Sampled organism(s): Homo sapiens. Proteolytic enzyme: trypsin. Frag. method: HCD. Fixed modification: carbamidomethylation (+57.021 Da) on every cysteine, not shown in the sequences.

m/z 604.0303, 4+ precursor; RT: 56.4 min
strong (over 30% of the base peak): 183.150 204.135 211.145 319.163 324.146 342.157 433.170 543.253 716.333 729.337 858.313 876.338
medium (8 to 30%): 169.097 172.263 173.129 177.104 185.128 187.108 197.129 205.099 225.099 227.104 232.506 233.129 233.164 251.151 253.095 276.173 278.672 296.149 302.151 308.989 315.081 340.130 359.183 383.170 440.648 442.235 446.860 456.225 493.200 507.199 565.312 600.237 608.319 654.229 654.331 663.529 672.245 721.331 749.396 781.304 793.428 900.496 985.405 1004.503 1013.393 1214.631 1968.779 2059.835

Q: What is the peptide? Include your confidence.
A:
1. GFHCESSAHWPIFKWSHDGK [very high, 99%]

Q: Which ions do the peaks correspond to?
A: 729.337 is y6, 183.150 is internal PI-CO, 543.253 is y5, 324.146 is b3-H2O, 876.338 is b8, 204.135 is y2, 342.157 is b3, 858.313 is b8-H2O, 211.145 is internal PI, 319.163 is y3, 1004.503 is y8, 276.173 is internal FK, 600.237 is b10²⁺, 253.095 is internal HD, 225.099 is internal SH, 456.225 is y4, 177.104 is a2, 1013.393 is b9, 1214.631 is y10, 985.405 is a9, 507.199 is b9²⁺, 383.170 is internal SSAH, 205.099 is b2, 187.108 is y2-NH3

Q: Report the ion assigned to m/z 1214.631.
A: m/z 1214.631 is due to y10, that is, the last 10 residues (PIFKWSHDGK), charge 1+.

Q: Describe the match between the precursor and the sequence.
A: Calculated m/z 604.0287 implies an error of +2.6 ppm.

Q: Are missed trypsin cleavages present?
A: Missed cleavage count: 1; located after K14.